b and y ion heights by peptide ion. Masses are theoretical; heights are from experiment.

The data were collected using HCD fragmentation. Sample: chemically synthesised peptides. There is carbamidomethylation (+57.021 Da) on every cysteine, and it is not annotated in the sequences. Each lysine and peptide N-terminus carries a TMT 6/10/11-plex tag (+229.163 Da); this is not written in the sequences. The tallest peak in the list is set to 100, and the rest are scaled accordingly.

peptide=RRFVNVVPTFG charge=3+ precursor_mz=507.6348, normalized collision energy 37
223.1077 32 y2
324.1554 1 y3
421.2082 3 y4
451.7797 41 b5^2+
501.3139 77 b6^2+
550.8481 100 b7^2+
599.3745 24 b8^2+
649.8984 38 b9^2+
902.5522 3 b5
1001.6206 4 b6
1100.6890 6 b7

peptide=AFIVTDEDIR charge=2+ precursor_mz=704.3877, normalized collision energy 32
175.1190 13 y1
288.2030 100 y2
301.2073 13 b1
403.2299 3 y3
448.2757 15 b2
532.2725 13 y4
561.3598 17 b3
660.4282 15 b4
748.3472 3 y6
761.4759 5 b5
847.4156 5 y7
876.5028 16 b6
960.4996 4 y8
1005.5454 4 b7
1107.5681 8 y9
1120.5724 47 b8
1233.6565 2 b9

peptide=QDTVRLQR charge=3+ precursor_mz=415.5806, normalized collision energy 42
175.1190 99 y1
286.6850 4 y4^2+
303.1775 27 y2
336.2192 9 y5^2+
358.2288 44 b1
386.7430 43 y6^2+
415.2401 26 b5^2+
416.2616 51 y3
444.2565 9 y7^2+
473.2557 100 b2
574.3034 35 b3
673.3718 7 b4

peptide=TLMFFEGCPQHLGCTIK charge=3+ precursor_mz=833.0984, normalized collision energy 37
331.2179 22 b1
376.2757 100 y1
444.3019 30 b2
489.3598 27 y2
529.3049 6 y7^2+
575.3424 49 b3
590.4075 16 y3
722.4108 63 b4
750.4381 17 y4
789.3757 10 b11^2+
807.4596 81 y5
869.4792 38 b5
920.5436 39 y6
998.5219 28 b6
1055.5433 29 b7
1057.6025 20 y7
1215.5740 35 b8
1282.7139 8 y9
1440.6853 9 b10

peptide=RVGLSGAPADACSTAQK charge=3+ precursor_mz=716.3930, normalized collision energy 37
193.6393 3 b1^2+
252.6708 1 y2^2+
271.6842 2 b3^2+
371.7423 7 b5^2+
376.2757 67 y1
400.2530 26 b6^2+
435.7716 32 b7^2+
484.2979 19 b8^2+
485.3397 2 b2
504.3343 42 y2
519.8165 12 b9^2+
542.3612 3 b3
575.3714 40 y3
577.3300 100 b10^2+
612.8485 8 b11^2+
655.4453 3 b4
676.4191 21 y4
692.8639 4 b12^2+
742.4773 5 b5
763.4511 22 y5
799.4988 33 b6
870.5359 39 b7
923.4818 7 y6
994.5189 6 y7
1038.6257 4 b9
1109.5459 2 y8
1153.6527 47 b10
1224.6898 4 b11
1277.6357 2 y10

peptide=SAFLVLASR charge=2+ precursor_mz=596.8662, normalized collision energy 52
175.1190 68 y1
262.1510 12 y2
317.2022 36 b1
333.1881 12 y3
388.2393 66 b2
446.2722 9 y4
535.3077 100 b3
545.3406 4 y5
648.3918 53 b4
658.4246 2 y6
747.4603 12 b5
805.4930 1 y7
876.5302 2 y8

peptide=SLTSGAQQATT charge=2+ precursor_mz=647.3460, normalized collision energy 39
120.0655 7 y1
221.1132 12 y2
317.2022 10 b1
430.2863 19 b2
531.3340 23 b3
618.3660 21 b4
675.3875 100 b5
746.4246 83 b6
874.4832 51 b7
1002.5417 14 b8
1073.5789 4 b9

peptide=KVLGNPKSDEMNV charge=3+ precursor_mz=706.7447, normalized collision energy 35
118.0863 9 y1
232.1292 27 y2
294.2177 36 b1^2+
343.7519 55 b2^2+
400.2939 94 b3^2+
428.8047 39 b4^2+
485.8261 100 b5^2+
587.4281 30 b1
686.4965 9 b2
712.9814 42 b7^2+
756.4975 12 b8^2+
814.0109 67 b9^2+
856.6021 12 b4
878.5322 79 b10^2+
944.0525 36 b11^2+
970.6450 48 b5
1001.0739 18 b12^2+
1148.5819 30 y8
1319.6462 15 y10

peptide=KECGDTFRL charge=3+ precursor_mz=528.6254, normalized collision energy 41
132.1019 3 y1
288.2030 3 y2
294.2177 6 b1^2+
358.7390 13 b2^2+
435.2714 4 y3
438.7543 5 b3^2+
467.2650 7 b4^2+
524.7785 100 b5^2+
536.3191 29 y4
575.3024 21 b6^2+
648.8365 9 b7^2+
651.3461 2 y5
708.3675 4 y6
868.3982 5 y7
997.4407 4 y8
1048.5498 2 b5

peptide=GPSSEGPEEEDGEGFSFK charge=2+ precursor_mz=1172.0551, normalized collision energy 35
287.1917 28 b1
376.2757 51 y1
384.2444 4 b2
471.2765 17 b3
523.3442 30 y2
558.3085 22 b4
610.3762 41 y3
687.3511 61 b5
744.3726 29 b6
757.4446 13 y4
814.4661 46 y5
841.4253 2 b7
943.5087 9 y6
970.4679 23 b8
1000.5301 100 y7
1028.9629 3 y17^2+
1099.5105 22 b9
1115.5570 19 y8
1228.5531 15 b10
1244.5996 15 y9
1343.5801 64 b11
1373.6422 11 y10
1400.6014 5 b12
1502.6848 6 y11
1529.6440 14 b13
1586.6655 7 b14
1599.7375 11 y12
1656.7590 22 y13
1733.7340 7 b15
1785.8016 4 y14
1820.7660 3 b16
1872.8337 3 y15
1959.8657 1 y16
1967.8345 2 b17